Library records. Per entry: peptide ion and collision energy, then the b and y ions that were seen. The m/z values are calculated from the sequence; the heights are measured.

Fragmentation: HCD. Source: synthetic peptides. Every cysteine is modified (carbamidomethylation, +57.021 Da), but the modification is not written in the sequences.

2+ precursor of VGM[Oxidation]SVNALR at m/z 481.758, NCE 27
m/z: 863.440 Int.: 48 <y8>
m/z: 806.419 Int.: 15 <y7>
m/z: 788.397 Int.: 2 <b8>
m/z: 659.383 Int.: 100 <y6>
m/z: 572.352 Int.: 31 <y5>
m/z: 490.233 Int.: 2 <b5>
m/z: 473.283 Int.: 62 <y4>
m/z: 432.224 Int.: 22 <y8²⁺>
m/z: 403.713 Int.: 50 <y7²⁺>
m/z: 391.165 Int.: 7 <b4>
m/z: 359.240 Int.: 13 <y3>
m/z: 304.133 Int.: 12 <b3>
m/z: 288.203 Int.: 9 <y2>
m/z: 175.119 Int.: 14 <y1>
m/z: 157.097 Int.: 17 <b2>

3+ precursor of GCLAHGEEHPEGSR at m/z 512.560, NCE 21
m/z: 991.405 Int.: 25 <b9>
m/z: 854.346 Int.: 8 <b8>
m/z: 725.304 Int.: 24 <b7>
m/z: 682.327 Int.: 3 <y6>
m/z: 659.810 Int.: 68 <y12²⁺>
m/z: 603.268 Int.: 77 <y11²⁺>
m/z: 567.750 Int.: 100 <y10²⁺>
m/z: 545.268 Int.: 65 <y5>
m/z: 539.240 Int.: 15 <b5>
m/z: 499.220 Int.: 44 <y9²⁺>
m/z: 496.206 Int.: 72 <b9²⁺>
m/z: 470.710 Int.: 2 <y8²⁺>
m/z: 406.188 Int.: 50 <y7²⁺>
m/z: 402.181 Int.: 16 <b4>
m/z: 341.667 Int.: 9 <y6²⁺>
m/z: 331.143 Int.: 21 <b3>
m/z: 273.138 Int.: 62 <y5²⁺>
m/z: 218.059 Int.: 26 <b2>

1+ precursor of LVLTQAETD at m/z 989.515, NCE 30
m/z: 856.477 Int.: 9 <b8>
m/z: 755.430 Int.: 7 <b7>
m/z: 664.278 Int.: 12 <y6>
m/z: 626.387 Int.: 21 <b6>
m/z: 563.231 Int.: 14 <y5>
m/z: 555.350 Int.: 15 <b5>
m/z: 435.172 Int.: 10 <y4>
m/z: 427.292 Int.: 34 <b4>
m/z: 364.135 Int.: 7 <y3>
m/z: 326.244 Int.: 38 <b3>
m/z: 235.092 Int.: 19 <y2>
m/z: 213.160 Int.: 100 <b2>
m/z: 134.045 Int.: 8 <y1>

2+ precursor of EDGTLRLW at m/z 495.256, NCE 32
m/z: 860.462 Int.: 20 <y7>
m/z: 745.436 Int.: 68 <y6>
m/z: 688.414 Int.: 21 <y5>
m/z: 672.331 Int.: 7 <b6>
m/z: 587.366 Int.: 100 <y4>
m/z: 474.282 Int.: 62 <y3>
m/z: 344.711 Int.: 3 <y5²⁺>
m/z: 318.181 Int.: 11 <y2>
m/z: 245.077 Int.: 7 <b2>
m/z: 205.097 Int.: 34 <y1>